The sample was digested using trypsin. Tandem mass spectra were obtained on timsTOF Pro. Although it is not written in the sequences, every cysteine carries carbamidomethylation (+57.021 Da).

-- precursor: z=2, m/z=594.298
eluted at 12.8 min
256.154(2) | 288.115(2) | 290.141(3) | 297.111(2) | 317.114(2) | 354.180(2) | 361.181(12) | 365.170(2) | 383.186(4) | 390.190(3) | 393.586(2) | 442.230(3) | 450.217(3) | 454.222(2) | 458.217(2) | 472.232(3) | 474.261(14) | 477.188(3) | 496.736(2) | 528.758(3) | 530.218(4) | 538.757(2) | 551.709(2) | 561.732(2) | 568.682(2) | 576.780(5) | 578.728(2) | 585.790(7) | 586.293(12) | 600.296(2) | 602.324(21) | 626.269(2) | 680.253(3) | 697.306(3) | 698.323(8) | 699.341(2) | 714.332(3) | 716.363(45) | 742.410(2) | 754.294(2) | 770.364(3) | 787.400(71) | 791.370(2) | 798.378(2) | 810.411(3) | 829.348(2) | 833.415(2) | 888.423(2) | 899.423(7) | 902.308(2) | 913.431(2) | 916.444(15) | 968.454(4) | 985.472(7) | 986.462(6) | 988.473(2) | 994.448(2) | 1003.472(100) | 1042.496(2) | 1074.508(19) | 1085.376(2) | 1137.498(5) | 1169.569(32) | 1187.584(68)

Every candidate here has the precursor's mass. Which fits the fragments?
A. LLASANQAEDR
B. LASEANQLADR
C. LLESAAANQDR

LASEANQLADR, labeled B. Matched b and y ion counts: 2 for A, 12 for B and 2 for C.

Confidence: firm, 99%
Annotation:
m/z 288.115: internal ASE
m/z 290.141: y2
m/z 361.181: y3
m/z 383.186: b4-H2O
m/z 450.217: y8-NH3 2+
m/z 454.222: b5-H2O
m/z 472.232: b5
m/z 474.261: y4
m/z 528.758: y10-H2O 2+
m/z 585.790: parent-NH3 2+
m/z 586.293: b6
m/z 602.324: y5
m/z 697.306: b7-NH3
m/z 699.341: y6-NH3
m/z 714.332: b7
m/z 716.363: y6
m/z 770.364: y7-NH3
m/z 787.400: y7
m/z 810.411: b8-NH3
m/z 899.423: y8-NH3
m/z 916.444: y8
m/z 985.472: y9-H2O
m/z 986.462: y9-NH3
m/z 1003.472: y9
m/z 1074.508: y10
m/z 1187.584: parent